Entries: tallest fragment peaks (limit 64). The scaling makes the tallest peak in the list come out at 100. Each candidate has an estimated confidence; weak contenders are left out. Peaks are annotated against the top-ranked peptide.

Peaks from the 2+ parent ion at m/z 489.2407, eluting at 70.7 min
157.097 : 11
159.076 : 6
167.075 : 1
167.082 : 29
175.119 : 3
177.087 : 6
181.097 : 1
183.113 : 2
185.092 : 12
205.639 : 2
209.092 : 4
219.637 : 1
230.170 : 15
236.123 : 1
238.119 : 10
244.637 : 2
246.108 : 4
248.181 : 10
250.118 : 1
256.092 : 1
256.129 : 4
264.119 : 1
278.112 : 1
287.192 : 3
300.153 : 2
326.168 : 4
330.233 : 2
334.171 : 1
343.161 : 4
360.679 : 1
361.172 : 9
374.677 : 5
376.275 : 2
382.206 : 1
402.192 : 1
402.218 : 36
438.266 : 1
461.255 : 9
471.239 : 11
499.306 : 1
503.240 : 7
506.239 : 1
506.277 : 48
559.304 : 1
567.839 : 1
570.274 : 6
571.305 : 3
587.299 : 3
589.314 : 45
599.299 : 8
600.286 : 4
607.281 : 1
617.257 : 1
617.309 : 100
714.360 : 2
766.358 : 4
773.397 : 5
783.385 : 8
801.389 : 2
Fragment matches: {"157.097": "internal PS-28", "159.076": "y2-18", "167.082": "internal PS-18", "177.087": "y2", "185.092": "internal PS", "230.170": "intact tag", "238.119": "internal PSA-18", "246.108": "y3-18", "256.129": "internal PSA", "264.119": "y3", "287.192": "b1", "343.161": "y4-18", "361.172": "y4", "402.218": "b2", "461.255": "a3", "471.239": "b3-18", "589.314": "a4", "599.299": "b4-18", "600.286": "b4-17", "617.309": "b4", "714.360": "b5", "773.397": "a6", "783.385": "b6-18", "801.389": "b6"}
Proposed peptide: [TMT6plex]-GDSQPSAS (95%)
Elemental formula: C36[13C]4H65N10[15N]O17 | Intensity explained: 72% | Species: Homo sapiens | Observed mass: 976.467 Da | Residues the ladder does not order: S3-Q4, A7-S8

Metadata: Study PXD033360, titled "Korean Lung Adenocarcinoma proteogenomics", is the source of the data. The sample was prepared from Homo sapiens. Recorded for this sample: material: lung tissue; clinical group: never-smoker lung adenocarcinoma without EGFR or ALK alteration; extract: tryptic peptides, high-pH reversed-phase fraction, global proteome; fraction: 24. Proteolysis was carried out with trypsin. Spectra were acquired by HCD fragmentation; the instrument was Q Exactive.